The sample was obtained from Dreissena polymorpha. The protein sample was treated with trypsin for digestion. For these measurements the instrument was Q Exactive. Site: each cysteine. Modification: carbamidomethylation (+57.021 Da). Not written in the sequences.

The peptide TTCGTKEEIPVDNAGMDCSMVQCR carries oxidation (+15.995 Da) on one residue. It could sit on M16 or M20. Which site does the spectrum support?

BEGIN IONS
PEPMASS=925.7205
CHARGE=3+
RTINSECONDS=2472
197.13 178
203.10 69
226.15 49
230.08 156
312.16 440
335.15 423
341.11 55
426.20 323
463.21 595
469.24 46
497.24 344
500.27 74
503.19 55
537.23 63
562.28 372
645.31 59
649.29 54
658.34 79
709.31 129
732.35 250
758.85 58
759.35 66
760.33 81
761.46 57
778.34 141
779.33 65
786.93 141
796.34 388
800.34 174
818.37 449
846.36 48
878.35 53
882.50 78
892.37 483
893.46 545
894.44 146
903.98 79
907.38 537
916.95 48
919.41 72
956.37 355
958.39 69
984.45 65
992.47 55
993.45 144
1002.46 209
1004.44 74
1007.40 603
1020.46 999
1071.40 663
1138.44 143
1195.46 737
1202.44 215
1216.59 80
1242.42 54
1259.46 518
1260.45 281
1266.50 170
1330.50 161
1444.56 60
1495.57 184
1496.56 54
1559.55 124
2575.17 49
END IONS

y6 at 796.34, y7 at 956.37 and y8 at 1071.40 can be explained by M20 but not by M16. TTCGTKEEIPVDNAGMDCSM(ox)VQCR, modified at M20.

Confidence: almost certain
Assigned peaks: int(PV) (197.13); b2 (203.10); int(DN) (230.08); int(PVD) (312.16); y2 (335.15); int(PVDN) (426.20); y3 (463.21); int(PVDNA) (497.24); int(KEEI) (500.27); b5-18 (503.19); y4 (562.28); y5-64 (645.31); b6 (649.29); y5 (709.31); y6-64 (732.35); b14^2 (758.85); b14^2+i (759.35); b7-18 (760.33); b7 (778.34); y6 (796.34); y15^2 (878.35); y7-64 (892.37); b8 (907.38); y7 (956.37); a9 (992.47); b9-18 (1002.46); y8-64 (1007.40); b9 (1020.46); y8 (1071.40); y9-64 (1138.44); y10-64 (1195.46); y9 (1202.44); b11 (1216.59); y10-17 (1242.42); y10 (1259.46); y11-64 (1266.50); y11 (1330.50); y12 (1444.56); y13-64 (1495.57); y13 (1559.55)